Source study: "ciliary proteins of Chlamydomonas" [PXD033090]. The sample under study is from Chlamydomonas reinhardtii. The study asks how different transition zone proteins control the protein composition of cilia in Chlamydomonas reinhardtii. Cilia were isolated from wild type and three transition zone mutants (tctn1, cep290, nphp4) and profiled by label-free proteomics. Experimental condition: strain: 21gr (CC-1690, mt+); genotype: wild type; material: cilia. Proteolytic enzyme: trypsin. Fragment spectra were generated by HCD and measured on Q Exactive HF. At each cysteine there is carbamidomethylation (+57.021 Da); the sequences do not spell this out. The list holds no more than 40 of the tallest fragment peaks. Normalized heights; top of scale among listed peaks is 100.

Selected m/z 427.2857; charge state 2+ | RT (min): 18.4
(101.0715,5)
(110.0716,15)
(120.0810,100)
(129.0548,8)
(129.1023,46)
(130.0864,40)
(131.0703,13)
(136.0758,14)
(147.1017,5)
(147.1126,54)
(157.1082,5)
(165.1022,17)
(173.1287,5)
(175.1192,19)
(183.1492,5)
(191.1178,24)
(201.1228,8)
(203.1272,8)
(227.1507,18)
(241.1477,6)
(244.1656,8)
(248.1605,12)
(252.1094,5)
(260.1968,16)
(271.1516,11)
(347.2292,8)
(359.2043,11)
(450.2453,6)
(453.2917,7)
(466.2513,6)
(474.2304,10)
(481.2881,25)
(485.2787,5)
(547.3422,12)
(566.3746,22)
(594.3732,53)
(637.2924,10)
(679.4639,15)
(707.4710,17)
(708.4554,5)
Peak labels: {"y1-H2O+": 129.1023, "y1-NH3+": 130.0864, "y1+": 147.1126, "b4++": 241.1477, "y2+": 260.1968, "b2+": 271.1516, "a4+": 453.2917, "b4+": 481.2881, "a5+": 566.3746, "b5+": 594.3732}
Candidates:
1. RNPLLLK (strong, 95%)
Mods: none
Error: +2.7 ppm
Share of listed intensity explained: 41%
Bonds covered: 4 of 6
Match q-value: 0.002
From protein: Uncharacterized protein (CHLRE_09g392282v5, A0A2K3DE97)
Location: 1188-1194
Protein's organism: Chlamydomonas reinhardtii
Precursor neutral mass: 852.557 Da